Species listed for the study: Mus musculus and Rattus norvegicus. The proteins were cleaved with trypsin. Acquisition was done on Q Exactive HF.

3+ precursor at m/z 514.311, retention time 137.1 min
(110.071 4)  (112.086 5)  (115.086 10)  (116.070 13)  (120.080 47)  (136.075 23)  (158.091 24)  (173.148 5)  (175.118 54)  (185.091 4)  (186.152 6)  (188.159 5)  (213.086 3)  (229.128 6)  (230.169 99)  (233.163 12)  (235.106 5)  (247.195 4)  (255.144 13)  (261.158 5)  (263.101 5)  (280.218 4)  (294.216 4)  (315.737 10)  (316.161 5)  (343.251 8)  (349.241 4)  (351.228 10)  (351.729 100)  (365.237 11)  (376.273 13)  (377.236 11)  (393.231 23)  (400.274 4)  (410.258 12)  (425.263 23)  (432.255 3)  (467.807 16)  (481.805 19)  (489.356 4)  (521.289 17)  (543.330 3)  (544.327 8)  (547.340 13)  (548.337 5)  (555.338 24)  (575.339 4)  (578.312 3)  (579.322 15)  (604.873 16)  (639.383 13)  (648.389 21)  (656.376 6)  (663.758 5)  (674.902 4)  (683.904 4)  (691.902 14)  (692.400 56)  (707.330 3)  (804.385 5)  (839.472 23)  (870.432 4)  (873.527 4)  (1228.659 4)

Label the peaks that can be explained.
- 175.118: y1 +R
- 432.255: y4 +VSA
- 579.322: y5 +F
- 692.400: y6 +I
- 839.472: y7 +F
- 294.216: b1++ +(tmt)-K(tmt)
- 351.729: b2++ +D
- 425.263: b3++ +F
- 481.805: b4++ +I
- 555.338: b5++ +F
- 604.873: b6++ +V
- 648.389: b7++ +S
- 683.904: b8++ +A
- 158.091: y1-NH3
- 229.128: y2-NH3
- 316.161: y3-NH3
- 639.383: b7-H2O++
- 674.902: b8-H2O++
- 233.163: int. FI-CO
- 235.106: int. DF-CO
- 261.158: int. FI
- 263.101: int. DF
- 112.086: imm R-NH3
- 120.080: imm F
- 230.169: whole tag

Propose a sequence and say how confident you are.
1. (tmt)-K(tmt)DFIFVSAR	0.99

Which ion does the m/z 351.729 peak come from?
m/z 351.729 is b2++: the first 2 residues (KD), charge 2+.

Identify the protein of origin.
Phosphatidylinositol 3,4,5-trisphosphate 5-phosphatase 2 (Inppl1, Q6P549, Mus musculus), residues 392 to 400 (shared; other genes: 1).

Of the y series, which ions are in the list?
y1, y4, y5, y6 and y7.